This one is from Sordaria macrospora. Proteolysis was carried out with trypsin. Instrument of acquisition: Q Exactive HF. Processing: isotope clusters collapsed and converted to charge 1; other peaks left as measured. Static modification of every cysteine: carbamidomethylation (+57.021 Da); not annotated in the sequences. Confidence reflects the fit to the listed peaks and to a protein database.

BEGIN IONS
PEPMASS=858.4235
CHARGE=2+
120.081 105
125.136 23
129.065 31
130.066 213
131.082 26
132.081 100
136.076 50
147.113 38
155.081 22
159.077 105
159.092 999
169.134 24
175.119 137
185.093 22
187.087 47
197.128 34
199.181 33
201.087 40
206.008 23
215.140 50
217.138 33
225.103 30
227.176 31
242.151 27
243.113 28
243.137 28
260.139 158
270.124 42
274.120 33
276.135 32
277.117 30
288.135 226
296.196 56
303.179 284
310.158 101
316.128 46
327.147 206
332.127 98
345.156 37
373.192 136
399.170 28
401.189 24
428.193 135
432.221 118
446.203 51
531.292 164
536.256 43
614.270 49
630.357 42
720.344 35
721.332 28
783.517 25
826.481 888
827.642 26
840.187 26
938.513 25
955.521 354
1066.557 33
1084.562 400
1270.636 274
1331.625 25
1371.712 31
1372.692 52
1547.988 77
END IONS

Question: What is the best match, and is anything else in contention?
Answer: ASWTWEEPVVVEQR (confidence 99%)

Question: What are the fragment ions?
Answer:
immonium W: 159.09
y7: 826.48
y9: 1084.56
y8: 955.52
y2: 303.18
y10: 1270.64
internal WT: 288.14
b3-H2O: 327.15
y4: 531.29
internal WT-CO: 260.14
y1: 175.12
b4-H2O: 428.19
y3: 432.22
b2: 159.08
internal PVV: 296.20
b4: 446.20
b5-H2O: 614.27
internal WE: 316.13
y5: 630.36
internal WT-H2O: 270.12
b3: 345.16
internal PV: 197.13
y9-H2O: 1066.56
internal SW: 274.12
a2: 131.08
internal PV-CO: 169.13